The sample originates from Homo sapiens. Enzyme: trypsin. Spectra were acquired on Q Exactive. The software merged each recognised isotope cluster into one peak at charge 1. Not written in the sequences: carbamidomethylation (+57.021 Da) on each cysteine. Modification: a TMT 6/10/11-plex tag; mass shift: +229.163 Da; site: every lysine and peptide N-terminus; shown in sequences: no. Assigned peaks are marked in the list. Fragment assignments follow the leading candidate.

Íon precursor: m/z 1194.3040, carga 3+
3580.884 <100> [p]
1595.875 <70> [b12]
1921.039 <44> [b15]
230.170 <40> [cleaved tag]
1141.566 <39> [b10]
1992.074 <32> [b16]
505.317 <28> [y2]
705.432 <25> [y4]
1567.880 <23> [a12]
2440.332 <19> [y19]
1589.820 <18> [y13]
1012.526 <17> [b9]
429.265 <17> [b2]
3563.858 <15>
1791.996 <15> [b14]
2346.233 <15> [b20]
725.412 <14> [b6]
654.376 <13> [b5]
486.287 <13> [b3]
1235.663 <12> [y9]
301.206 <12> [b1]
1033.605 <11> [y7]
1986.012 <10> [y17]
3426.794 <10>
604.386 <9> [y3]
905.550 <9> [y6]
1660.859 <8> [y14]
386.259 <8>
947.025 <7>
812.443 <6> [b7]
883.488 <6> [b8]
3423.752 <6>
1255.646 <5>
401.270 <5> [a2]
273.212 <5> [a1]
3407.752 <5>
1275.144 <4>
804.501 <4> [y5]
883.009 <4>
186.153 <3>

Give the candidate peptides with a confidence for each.
1) AQGPAASAEEPKPVEAPAAN[+0.9840]SDQTVTVKE (high, 98%)

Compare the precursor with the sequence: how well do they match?
Referenced to the computed m/z of 1194.3032, the error is +0.7 ppm.

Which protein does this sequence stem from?
Brain acid soluble protein 1 (BASP1, P80723), residues 199 to 227.

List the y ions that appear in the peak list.
y2, y3, y4, y5, y6, y7, y9, y13, y14, y17 and y19.

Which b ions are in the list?
b1, b2, b3, b5, b6, b7, b8, b9, b10, b12, b14, b15, b16 and b20.